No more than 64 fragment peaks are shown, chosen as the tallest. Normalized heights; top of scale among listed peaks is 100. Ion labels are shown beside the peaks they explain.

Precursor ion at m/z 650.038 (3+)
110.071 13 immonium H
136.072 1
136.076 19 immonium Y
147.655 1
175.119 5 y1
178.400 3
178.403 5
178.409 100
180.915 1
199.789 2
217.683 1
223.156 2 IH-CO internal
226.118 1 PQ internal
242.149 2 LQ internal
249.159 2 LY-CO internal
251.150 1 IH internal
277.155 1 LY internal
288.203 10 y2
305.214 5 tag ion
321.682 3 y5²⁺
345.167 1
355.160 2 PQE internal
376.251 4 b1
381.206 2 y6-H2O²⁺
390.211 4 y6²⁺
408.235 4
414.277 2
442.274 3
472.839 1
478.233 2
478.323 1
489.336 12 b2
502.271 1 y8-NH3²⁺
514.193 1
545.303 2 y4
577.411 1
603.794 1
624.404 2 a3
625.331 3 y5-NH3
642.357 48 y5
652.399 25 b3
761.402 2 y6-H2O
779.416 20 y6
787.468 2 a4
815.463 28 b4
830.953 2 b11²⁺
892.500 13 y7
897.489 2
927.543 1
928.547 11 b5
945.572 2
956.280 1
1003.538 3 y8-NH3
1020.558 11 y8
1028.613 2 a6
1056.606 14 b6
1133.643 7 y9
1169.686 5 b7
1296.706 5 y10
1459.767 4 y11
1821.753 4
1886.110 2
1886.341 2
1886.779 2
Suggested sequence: [TMTpro]-ALYYLQIHPQELR (99%)
Mods: a TMTpro tag on the N-terminus
Chemical formula: C85[13C]7H143N21[15N]2O23
Explained intensity: 67%
Bond coverage: 11 of 12
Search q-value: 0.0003
From protein: DNA damage-binding protein 1 (DDB1, Q16531)
Residues: 515-527
Residues whose order the peaks leave open: Q10-E11

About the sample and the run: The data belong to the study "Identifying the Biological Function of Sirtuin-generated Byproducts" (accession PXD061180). This sample is of Homo sapiens origin. Protease: trypsin. Spectra from Orbitrap Fusion Lumos, fragmentation method HCD.